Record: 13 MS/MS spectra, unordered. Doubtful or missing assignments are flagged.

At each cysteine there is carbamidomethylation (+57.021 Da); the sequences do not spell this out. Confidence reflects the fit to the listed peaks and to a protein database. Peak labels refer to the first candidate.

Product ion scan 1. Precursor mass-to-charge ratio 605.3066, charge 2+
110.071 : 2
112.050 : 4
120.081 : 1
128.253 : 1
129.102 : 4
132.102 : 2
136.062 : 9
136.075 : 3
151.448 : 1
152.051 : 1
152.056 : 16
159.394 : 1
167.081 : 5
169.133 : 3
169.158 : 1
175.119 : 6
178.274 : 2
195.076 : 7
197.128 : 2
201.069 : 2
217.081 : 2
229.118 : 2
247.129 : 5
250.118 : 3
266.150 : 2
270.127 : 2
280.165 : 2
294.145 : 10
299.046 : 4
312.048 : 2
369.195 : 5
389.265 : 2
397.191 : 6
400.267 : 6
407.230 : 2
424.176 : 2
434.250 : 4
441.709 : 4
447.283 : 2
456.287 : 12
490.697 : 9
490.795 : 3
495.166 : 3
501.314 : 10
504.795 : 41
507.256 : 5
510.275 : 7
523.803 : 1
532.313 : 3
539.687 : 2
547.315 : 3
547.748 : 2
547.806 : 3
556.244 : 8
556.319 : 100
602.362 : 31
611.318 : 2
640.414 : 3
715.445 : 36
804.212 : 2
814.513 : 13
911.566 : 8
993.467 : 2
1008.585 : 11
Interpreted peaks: 175.119 [y1], 400.267 [y3], 501.314 [y4], 602.362 [y5], 715.445 [y6], 814.513 [y7], 911.566 [y8], 456.287 [y8++], 299.046 [b2], 495.166 [b4], 447.283 [y8-H2O++], 490.795 [y9-H3PO4++], 201.069 [b2-H3PO4], 397.191 [b4-H3PO4], 510.275 [b5-H3PO4], 611.318 [b6-H3PO4], 556.319 [parent-H3PO4++], 169.133 [internal-PV-CO], 197.128 [internal-PV]
Proposed sequence: MS(ph)PVLTTPKR (confidence 99%)
Theoretical neutral mass: 1208.5988 Da
Cleavages seen: 7 of 9
Order not fixed by the main ion series: M1-S2, P8-K9

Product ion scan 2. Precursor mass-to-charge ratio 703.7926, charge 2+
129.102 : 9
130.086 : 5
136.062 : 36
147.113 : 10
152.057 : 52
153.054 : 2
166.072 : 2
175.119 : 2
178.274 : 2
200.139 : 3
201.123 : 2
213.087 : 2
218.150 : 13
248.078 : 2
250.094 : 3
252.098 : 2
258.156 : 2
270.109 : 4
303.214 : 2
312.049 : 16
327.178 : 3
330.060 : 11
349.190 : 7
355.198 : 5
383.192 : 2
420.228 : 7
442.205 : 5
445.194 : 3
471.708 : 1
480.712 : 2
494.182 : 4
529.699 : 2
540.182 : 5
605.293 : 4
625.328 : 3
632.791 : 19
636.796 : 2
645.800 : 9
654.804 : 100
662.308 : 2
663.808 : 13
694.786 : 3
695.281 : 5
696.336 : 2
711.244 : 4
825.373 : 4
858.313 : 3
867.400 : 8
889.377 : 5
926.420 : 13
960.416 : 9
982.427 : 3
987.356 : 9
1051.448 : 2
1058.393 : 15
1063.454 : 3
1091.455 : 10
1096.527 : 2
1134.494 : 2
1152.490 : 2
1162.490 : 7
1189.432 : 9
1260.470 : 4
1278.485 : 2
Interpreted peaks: 147.113 [y1], 218.150 [y2], 349.190 [y3], 420.228 [y4], 696.336 [y6], 867.400 [y8], 982.427 [y9], 258.156 [b2], 540.182 [b4], 711.244 [b6], 858.313 [b7], 987.356 [b8], 494.182 [b8++], 1058.393 [b9], 529.699 [b9++], 1189.432 [b10], 1260.470 [b11], 129.102 [y1-H2O], 130.086 [y1-NH3], 200.139 [y2-H2O], 201.123 [y2-NH3], 1051.448 [y10-H3PO4], 1152.490 [y11-H3PO4], 327.178 [b3-H3PO4], 442.205 [b4-H3PO4], 889.377 [b8-H3PO4], 445.194 [b8-H3PO4++], 960.416 [b9-H3PO4], 480.712 [b9-H3PO4++], 1091.455 [b10-H3PO4], 1162.490 [b11-H3PO4], 654.804 [parent-H3PO4++], 694.786 [parent-H2O++], 695.281 [parent-NH3++]
Proposed sequence: RTS(ph)DGNFEAMAK (confidence 95%)
Theoretical neutral mass: 1405.5697 Da
Cleavages seen: 9 of 11
Order not fixed by the main ion series: R1-T2, G5-N6

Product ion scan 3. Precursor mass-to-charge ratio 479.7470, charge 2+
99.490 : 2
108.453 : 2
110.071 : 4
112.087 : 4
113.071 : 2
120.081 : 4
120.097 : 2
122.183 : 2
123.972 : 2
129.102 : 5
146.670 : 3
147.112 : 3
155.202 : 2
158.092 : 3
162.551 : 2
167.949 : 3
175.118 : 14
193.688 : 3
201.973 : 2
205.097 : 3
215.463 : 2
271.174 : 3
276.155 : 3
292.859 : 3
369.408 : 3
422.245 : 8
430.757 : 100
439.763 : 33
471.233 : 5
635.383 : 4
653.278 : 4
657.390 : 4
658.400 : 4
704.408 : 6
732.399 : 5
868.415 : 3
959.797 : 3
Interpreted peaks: -
Proposed sequence: unassigned

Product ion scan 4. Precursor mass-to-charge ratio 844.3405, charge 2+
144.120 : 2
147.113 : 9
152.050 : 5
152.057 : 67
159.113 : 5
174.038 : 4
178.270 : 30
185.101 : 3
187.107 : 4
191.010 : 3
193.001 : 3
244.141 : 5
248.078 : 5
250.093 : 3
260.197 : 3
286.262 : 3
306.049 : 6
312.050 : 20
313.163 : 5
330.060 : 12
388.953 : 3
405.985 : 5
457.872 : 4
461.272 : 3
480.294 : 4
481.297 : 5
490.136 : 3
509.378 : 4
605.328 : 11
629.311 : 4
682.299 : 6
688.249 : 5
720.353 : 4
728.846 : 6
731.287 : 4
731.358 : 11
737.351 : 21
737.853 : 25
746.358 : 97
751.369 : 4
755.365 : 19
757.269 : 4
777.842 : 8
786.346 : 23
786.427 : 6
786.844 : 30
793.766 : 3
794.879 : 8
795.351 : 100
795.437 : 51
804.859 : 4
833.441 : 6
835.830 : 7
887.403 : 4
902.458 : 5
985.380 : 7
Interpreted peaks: 147.113 [y1], 260.197 [y2], 461.272 [y4], 605.328 [y6], 720.353 [y7], 833.441 [y8], 244.141 [b2], 688.249 [b5], 902.458 [y9-H3PO4], 313.163 [b3-H3PO4], 757.269 [b6-H3PO4], 985.380 [b8-H3PO4], 795.351 [parent-H3PO4++], 835.830 [parent-NH3++]
Proposed sequence: RSS(ph)NYS(ph)LDGSNSLK (confidence 85%); RS(ph)SNYS(ph)LDGSNSLK (confidence 10%)
Theoretical neutral mass: 1686.6652 Da
Cleavages seen: 8 of 13
Order not fixed by the main ion series: R1-S2, S3-Y5, G9-S10, N11-S12

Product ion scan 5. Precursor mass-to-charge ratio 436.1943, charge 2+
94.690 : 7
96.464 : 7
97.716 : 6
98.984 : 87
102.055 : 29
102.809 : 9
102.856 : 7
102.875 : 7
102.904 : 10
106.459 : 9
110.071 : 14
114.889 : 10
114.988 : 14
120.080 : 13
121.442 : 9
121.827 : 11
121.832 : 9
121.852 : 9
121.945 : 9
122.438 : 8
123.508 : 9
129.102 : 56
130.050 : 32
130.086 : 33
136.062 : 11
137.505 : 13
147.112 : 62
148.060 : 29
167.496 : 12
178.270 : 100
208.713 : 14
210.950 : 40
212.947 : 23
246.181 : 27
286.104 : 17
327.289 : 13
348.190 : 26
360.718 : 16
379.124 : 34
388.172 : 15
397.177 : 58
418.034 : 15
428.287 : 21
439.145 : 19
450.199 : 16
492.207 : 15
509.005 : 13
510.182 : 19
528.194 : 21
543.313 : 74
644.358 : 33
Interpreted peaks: 147.112 [y1], 246.181 [y2], 130.050 [b1], 129.102 [y1-H2O], 130.086 [y1-NH3], 428.287 [y4-H3PO4], 543.313 [y5-H3PO4], 644.358 [y6-H3PO4], 102.055 [a1]
Proposed sequence: (ac)-STDS(ph)IVK (confidence 98%)
Theoretical neutral mass: 870.3736 Da
Cleavages seen: 3 of 6
Order not fixed by the main ion series: T2-I5

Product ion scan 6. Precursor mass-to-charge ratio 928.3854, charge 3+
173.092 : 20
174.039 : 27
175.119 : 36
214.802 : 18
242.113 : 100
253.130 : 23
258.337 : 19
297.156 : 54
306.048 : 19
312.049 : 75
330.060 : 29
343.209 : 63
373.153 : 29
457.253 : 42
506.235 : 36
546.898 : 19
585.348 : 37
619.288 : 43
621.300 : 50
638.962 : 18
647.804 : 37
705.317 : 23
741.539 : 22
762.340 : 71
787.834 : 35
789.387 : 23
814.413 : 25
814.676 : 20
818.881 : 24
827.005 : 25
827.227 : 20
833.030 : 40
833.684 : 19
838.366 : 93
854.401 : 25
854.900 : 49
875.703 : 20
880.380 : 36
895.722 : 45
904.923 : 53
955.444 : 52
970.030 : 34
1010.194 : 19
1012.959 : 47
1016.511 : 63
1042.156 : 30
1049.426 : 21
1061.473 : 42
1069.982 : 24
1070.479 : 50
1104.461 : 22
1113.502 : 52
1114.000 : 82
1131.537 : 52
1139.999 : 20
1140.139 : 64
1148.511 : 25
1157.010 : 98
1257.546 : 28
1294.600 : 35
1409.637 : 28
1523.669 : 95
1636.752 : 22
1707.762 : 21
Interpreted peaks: 175.119 [y1], 343.209 [y3], 457.253 [y4], 585.348 [y5], 814.413 [y7], 1016.511 [y9], 1131.537 [y10], 1294.600 [y11], 647.804 [y11++], 1409.637 [y12], 705.317 [y12++], 1523.669 [y13], 762.340 [y13++], 1636.752 [y14], 818.881 [y14++], 854.401 [y15++], 904.923 [y16++], 955.444 [y17++], 1012.959 [y18++], 1069.982 [y19++], 1113.502 [y20++], 1157.010 [y21++], 173.092 [b2], 1061.473 [y19-NH3++], 1148.511 [y21-NH3++], 242.113 [b3-H3PO4], 373.153 [b4-H3PO4], 1049.426 [b11-H3PO4], 895.722 [parent-H3PO4+++], 854.900 [y15++ isotope], 1070.479 [y19++ isotope], 1114.000 [y20++ isotope]
Proposed sequence: TAS(ph)MSSNDTTAINDYDTTNDKNPAR (confidence 90%)
Theoretical neutral mass: 2782.1389 Da
Cleavages seen: 19 of 24
Order not fixed by the main ion series: T1-A2, S3-M4, N19-D20, P23-A24

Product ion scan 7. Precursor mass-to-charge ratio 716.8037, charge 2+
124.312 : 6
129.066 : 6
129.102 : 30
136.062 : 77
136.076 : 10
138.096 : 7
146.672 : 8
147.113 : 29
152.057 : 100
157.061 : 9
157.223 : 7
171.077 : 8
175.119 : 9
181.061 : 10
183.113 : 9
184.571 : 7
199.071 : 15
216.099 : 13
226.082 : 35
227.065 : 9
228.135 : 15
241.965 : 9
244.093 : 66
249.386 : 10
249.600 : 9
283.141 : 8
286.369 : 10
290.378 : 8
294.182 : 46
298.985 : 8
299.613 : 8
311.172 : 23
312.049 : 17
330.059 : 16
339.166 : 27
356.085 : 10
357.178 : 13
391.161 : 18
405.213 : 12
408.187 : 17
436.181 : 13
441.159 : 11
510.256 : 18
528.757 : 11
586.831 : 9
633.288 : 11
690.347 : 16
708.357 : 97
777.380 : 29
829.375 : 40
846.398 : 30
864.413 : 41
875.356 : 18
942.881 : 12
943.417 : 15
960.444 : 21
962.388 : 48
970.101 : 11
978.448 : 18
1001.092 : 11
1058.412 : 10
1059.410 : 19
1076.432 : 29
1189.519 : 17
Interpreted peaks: 147.113 [y1], 294.182 [y2], 510.256 [y4], 708.357 [y6], 875.356 [y7], 962.388 [y8], 1076.432 [y9], 1189.519 [y10], 244.093 [b2], 357.178 [b3], 129.102 [y1-H2O], 405.213 [y3-H2O], 690.347 [y6-H2O], 777.380 [y7-H3PO4], 864.413 [y8-H3PO4], 978.448 [y9-H3PO4], 1058.412 [y9-H2O], 1059.410 [y9-NH3], 226.082 [b2-H2O], 227.065 [b2-NH3], 339.166 [b3-H2O], 216.099 [a2], 228.135 [internal-NL]
Proposed sequence: ENLNSS(ph)PTSEFK (confidence 99%)
Theoretical neutral mass: 1431.5919 Da
Cleavages seen: 8 of 11
Order not fixed by the main ion series: E1-N2, P7-T8, S9-E10

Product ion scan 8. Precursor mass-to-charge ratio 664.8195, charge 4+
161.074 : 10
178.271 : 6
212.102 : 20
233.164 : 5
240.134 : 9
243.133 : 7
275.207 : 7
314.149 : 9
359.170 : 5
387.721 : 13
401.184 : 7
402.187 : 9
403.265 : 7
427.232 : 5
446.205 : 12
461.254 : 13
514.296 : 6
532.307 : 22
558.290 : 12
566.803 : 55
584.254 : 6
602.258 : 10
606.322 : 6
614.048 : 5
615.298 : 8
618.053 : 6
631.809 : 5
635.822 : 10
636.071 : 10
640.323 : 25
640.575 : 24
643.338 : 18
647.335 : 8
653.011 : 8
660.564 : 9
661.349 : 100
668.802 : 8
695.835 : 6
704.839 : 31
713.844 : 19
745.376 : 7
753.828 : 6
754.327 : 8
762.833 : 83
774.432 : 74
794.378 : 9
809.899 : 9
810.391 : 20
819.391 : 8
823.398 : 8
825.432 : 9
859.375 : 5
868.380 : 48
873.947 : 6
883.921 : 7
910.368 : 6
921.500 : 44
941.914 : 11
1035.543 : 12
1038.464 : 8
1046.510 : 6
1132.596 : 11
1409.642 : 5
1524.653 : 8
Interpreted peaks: 275.207 [y2], 403.265 [y3], 532.307 [y4], 661.349 [y5], 774.432 [y6], 387.721 [y6++], 921.500 [y7], 461.254 [y7++], 1035.543 [y8], 1132.596 [y9], 566.803 [y9++], 745.376 [y12++], 809.899 [y13++], 873.947 [y14++], 653.011 [y16+++], 823.398 [y20+++], 446.205 [b4], 910.368 [b8], 1038.464 [b9], 584.254 [b10++], 1409.642 [b12], 1524.653 [b13], 762.833 [b13++], 868.380 [b15++], 941.914 [b16++], 514.296 [y4-H2O], 643.338 [y5-H2O], 558.290 [y9-NH3++], 602.258 [b6-H3PO4], 713.844 [b13-H3PO4++], 753.828 [b13-H2O++], 754.327 [b13-NH3++], 819.391 [b15-H3PO4++], 859.375 [b15-H2O++], 161.074 [a2], 640.323 [parent-H3PO4++++], 660.564 [parent-NH3++++], 212.102 [internal-PN], 243.133 [internal-EL], 359.170 [internal-PNF], 640.575 [parent-H3PO4++++ isotope]
Proposed sequence: GMKESS(ph)PLKELEDPNFIEEQKK (confidence 75%); GMKES(ph)SPLKELEDPNFIEEQKK (confidence 25%)

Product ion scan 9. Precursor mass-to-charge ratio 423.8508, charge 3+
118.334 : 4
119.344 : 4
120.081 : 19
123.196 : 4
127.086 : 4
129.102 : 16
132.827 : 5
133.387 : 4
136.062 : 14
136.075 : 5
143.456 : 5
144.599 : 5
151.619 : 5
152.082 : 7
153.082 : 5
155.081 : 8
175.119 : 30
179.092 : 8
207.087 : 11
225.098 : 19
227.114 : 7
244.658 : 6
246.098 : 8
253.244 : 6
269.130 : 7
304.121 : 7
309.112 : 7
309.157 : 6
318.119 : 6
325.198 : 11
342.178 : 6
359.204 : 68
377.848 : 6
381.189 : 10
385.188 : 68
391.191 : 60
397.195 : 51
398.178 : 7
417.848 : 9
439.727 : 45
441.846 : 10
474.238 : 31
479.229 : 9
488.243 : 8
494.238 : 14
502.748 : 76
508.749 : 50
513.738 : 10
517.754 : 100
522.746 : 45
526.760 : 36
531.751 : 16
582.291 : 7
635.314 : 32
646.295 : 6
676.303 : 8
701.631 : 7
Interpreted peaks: 175.119 [y1], 359.204 [y3], 488.243 [y4], 635.314 [y5], 439.727 [y7++], 225.098 [b2], 318.119 [b5++], 342.178 [y3-NH3], 309.157 [y5-H2O++], 474.238 [y8-H3PO4++], 517.754 [y9-H3PO4++], 207.087 [b2-H2O], 269.130 [b5-H3PO4++], 309.112 [b5-H2O++], 391.191 [parent-H3PO4+++], 417.848 [parent-H2O+++], 120.081 [Imm-F]
Proposed sequence: HSS(ph)SRFEPSR (confidence 95%)
Theoretical neutral mass: 1268.5299 Da
Cleavages seen: 6 of 9
Order not fixed by the main ion series: H1-S2, S4-R5, P8-S9

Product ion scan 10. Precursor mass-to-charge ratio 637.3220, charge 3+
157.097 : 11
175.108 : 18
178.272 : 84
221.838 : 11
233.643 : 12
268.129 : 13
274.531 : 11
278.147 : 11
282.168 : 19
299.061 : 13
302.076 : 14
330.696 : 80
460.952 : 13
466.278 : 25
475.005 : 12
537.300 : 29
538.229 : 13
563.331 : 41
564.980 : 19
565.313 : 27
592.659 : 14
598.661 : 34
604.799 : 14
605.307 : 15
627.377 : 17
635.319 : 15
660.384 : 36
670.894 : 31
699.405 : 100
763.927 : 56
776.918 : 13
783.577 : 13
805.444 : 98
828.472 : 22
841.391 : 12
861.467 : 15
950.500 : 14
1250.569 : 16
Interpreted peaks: 466.278 [y4], 233.643 [y4++], 563.331 [y5], 282.168 [y5++], 660.384 [y6], 330.696 [y6++], 828.472 [y8], 627.377 [y12++], 670.894 [y13++], 699.405 [y14++], 763.927 [y15++], 1250.569 [b12], 805.444 [y16-H3PO4++], 175.108 [a2], 157.097 [internal-GV]
Proposed sequence: TTT(ph)EGSGVRLPAPPPPPR (confidence 70%); T(ph)TTEGSGVRLPAPPPPPR (confidence 20%); TT(ph)TEGSGVRLPAPPPPPR (confidence 10%)

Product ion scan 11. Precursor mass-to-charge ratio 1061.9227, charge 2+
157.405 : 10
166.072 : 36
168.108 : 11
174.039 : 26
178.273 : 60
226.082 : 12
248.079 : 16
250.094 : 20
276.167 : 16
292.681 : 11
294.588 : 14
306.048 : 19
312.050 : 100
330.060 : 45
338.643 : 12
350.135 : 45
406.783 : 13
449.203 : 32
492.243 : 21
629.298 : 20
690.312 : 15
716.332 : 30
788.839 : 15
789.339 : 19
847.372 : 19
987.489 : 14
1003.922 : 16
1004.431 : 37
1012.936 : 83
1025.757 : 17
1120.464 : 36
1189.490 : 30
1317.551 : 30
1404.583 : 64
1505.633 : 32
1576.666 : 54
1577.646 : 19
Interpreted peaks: 276.167 [y2], 492.243 [y4], 629.298 [y5], 716.332 [y6], 847.372 [y7], 1120.464 [y10], 350.135 [b3], 449.203 [b4], 1189.490 [y11-H3PO4], 1317.551 [y12-H3PO4], 1404.583 [y13-H3PO4], 1505.633 [y14-H3PO4], 1576.666 [y15-H3PO4], 788.839 [y15-H3PO4++], 690.312 [b7-H2O], 1012.936 [parent-H3PO4++], 789.339 [y15-H3PO4++ isotope], 1577.646 [y15-H3PO4 isotope]
Proposed sequence: SDFVATSQS(ph)GSEMSHSETR (confidence 95%)
Theoretical neutral mass: 2121.8310 Da
Cleavages seen: 8 of 18
Order not fixed by the main ion series: S1-F3, A5-S9, G10-E12, S16-E17, T18-R19

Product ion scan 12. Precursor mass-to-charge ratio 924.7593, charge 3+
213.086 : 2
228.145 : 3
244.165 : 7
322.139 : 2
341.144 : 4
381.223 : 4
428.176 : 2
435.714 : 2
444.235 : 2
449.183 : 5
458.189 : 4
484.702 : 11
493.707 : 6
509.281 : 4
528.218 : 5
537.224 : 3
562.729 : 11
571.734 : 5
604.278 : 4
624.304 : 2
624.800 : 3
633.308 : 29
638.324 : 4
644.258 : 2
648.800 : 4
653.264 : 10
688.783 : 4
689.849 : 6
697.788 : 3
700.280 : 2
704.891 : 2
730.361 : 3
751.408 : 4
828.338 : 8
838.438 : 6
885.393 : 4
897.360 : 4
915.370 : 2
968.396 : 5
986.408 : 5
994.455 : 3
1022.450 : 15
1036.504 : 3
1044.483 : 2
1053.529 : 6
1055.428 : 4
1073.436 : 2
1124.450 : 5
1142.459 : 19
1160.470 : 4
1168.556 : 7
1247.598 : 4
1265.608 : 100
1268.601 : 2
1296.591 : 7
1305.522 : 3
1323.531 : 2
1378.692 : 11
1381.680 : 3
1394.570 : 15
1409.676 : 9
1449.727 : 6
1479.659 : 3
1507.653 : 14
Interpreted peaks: 244.165 [y2], 381.223 [y3], 509.281 [y4], 638.324 [y5], 751.408 [y6], 838.438 [y7], 1053.529 [y9], 1168.556 [y10], 1265.608 [y11], 633.308 [y11++], 1378.692 [y12], 689.849 [y12++], 1449.727 [y13], 228.145 [b2], 700.280 [b6], 828.338 [b7], 915.370 [b8], 458.189 [b8++], 986.408 [b9], 493.707 [b9++], 1073.436 [b10], 537.224 [b10++], 1160.470 [b11], 1323.531 [b12], 1394.570 [b13], 697.788 [b13++], 1507.653 [b14], 1036.504 [y9-NH3], 1247.598 [y11-H2O], 624.304 [y11-H2O++], 624.800 [y11-NH3++], 444.235 [b4-H3PO4], 730.361 [b7-H3PO4], 897.360 [b8-H2O], 449.183 [b8-H2O++], 968.396 [b9-H2O], 484.702 [b9-H2O++], 1055.428 [b10-H2O], 528.218 [b10-H2O++], 1142.459 [b11-H2O], 571.734 [b11-H2O++], 1305.522 [b12-H2O], 653.264 [b12-H2O++], 1296.591 [b13-H3PO4], 648.800 [b13-H3PO4++], 688.783 [b13-H2O++], 1409.676 [b14-H3PO4], 1479.659 [a14], 213.086 [internal-PD], 322.139 [internal-SYA], 341.144 [internal-PDQ], 428.176 [internal-PDQS]
Proposed sequence: RAS(ph)FSAQSASSYALPDQSSLEQHPK (confidence 75%); RASFS(ph)AQSASSYALPDQSSLEQHPK (confidence 25%)

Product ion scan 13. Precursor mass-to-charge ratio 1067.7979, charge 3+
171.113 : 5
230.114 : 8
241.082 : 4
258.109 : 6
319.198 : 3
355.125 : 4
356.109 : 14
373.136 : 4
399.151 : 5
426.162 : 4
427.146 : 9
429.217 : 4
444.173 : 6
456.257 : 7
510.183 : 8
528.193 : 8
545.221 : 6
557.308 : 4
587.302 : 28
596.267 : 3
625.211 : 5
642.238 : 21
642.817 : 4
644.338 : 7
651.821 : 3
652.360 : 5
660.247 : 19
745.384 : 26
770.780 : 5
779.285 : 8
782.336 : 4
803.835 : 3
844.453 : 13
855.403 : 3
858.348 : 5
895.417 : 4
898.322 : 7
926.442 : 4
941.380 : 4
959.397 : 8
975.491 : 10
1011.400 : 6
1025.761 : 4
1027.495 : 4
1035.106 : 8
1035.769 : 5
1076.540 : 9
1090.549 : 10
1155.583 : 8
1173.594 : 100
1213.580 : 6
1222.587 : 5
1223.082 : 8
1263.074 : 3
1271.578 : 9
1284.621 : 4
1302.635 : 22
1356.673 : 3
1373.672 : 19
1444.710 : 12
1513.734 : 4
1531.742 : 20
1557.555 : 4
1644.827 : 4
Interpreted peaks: 319.198 [y3], 456.257 [y4], 557.308 [y5], 644.338 [y6], 745.384 [y7], 844.453 [y8], 975.491 [y9], 1076.540 [y10], 1173.594 [y11], 587.302 [y11++], 1302.635 [y12], 651.821 [y12++], 1373.672 [y13], 1444.710 [y14], 1531.742 [y15], 1644.827 [y16], 1271.578 [y24++], 258.109 [b2], 373.136 [b3], 444.173 [b4], 545.221 [b5], 660.247 [b6], 858.348 [b8], 959.397 [b9], 1557.555 [b14], 1155.583 [y11-H2O], 1284.621 [y12-H2O], 642.817 [y12-H2O++], 1513.734 [y15-H2O], 1222.587 [y24-H3PO4++], 241.082 [b2-NH3], 355.125 [b3-H2O], 356.109 [b3-NH3], 426.162 [b4-H2O], 427.146 [b4-NH3], 528.193 [b5-NH3], 642.238 [b6-H2O], 941.380 [b9-H2O], 230.114 [a2], 429.217 [internal-PTMV], 1223.082 [y24-H3PO4++ isotope]
Proposed sequence: QEDATDPTTSS(ph)TNELSAAEPTMVTSTHATK (confidence 35%); QEDATDPTTS(ph)STNELSAAEPTMVTSTHATK (confidence 30%); QEDATDPTTSST(ph)NELSAAEPTMVTSTHATK (confidence 15%); QEDATDPTT(ph)SSTNELSAAEPTMVTSTHATK (confidence 10%)

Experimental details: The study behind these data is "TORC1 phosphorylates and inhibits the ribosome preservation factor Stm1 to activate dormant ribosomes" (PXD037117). The study covers Saccharomyces cerevisiae and Homo sapiens. Spectrometer: Orbitrap Fusion Lumos.